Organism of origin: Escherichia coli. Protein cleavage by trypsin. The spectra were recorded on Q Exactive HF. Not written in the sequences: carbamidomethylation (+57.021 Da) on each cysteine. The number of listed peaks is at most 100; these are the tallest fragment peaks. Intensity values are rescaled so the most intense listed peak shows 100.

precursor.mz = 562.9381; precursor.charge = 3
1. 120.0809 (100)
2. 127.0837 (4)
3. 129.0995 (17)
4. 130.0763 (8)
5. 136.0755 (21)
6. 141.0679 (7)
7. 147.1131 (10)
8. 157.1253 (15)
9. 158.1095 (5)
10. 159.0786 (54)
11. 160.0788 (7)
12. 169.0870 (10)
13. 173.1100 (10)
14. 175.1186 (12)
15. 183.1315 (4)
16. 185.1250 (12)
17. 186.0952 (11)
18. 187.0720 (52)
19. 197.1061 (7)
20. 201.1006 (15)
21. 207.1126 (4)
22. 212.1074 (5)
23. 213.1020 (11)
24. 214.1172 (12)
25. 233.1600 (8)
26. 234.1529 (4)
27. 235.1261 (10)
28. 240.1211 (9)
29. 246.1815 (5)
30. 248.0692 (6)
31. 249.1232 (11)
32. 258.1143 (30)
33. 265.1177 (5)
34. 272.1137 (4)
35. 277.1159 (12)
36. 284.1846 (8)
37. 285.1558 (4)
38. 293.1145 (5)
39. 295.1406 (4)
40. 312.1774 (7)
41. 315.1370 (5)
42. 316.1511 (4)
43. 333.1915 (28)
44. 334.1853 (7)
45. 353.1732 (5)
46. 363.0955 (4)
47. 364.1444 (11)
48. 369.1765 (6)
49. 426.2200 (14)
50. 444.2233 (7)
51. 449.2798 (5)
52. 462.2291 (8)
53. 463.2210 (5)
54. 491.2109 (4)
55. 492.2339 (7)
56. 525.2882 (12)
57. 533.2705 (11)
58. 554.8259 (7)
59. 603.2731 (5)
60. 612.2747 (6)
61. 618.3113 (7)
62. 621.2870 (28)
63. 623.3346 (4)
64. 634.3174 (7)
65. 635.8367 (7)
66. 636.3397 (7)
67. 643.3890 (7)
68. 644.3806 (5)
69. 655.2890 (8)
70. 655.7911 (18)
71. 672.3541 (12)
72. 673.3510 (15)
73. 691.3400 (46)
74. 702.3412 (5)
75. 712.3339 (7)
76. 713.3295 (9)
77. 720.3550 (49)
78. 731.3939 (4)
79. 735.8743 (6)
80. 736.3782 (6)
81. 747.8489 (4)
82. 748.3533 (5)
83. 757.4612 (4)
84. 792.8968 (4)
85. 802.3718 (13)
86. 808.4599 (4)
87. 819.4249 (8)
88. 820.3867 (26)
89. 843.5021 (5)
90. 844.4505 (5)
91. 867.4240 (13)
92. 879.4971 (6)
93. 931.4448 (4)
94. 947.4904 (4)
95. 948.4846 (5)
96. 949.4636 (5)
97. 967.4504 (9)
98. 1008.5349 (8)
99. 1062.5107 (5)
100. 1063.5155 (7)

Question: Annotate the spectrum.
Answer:
m/z 147.1131: y1
m/z 333.1915: y2
m/z 462.2291: y3
m/z 533.2705: y4
m/z 634.3174: y5
m/z 691.3400: y6
m/z 820.3867: y7
m/z 967.4504: y8
m/z 621.2870: b5
m/z 720.3550: b6
m/z 867.4240: b7
m/z 444.2233: y3-H2O
m/z 802.3718: y7-H2O
m/z 603.2731: b5-H2O
m/z 702.3412: b6-H2O
m/z 463.2210: internal YAEV
m/z 120.0809: Imm-F
m/z 136.0755: Imm-Y

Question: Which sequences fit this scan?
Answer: KEYAEVFEGTAEWK
Confidence in the match: near certain, 99%
Next best: nothing close

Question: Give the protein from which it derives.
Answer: Aconitate hydratase A (acnA, P25516), residues 608 to 621.

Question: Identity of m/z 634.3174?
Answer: The peak at m/z 634.3174 comes from y5, that is, the last 5 residues (TAEWK), charge 1+.

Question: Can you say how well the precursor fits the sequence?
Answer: Calculation gives m/z 562.9385, hence an error of -0.7 ppm.

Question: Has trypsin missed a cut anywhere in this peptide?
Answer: 1 skipped, after K1.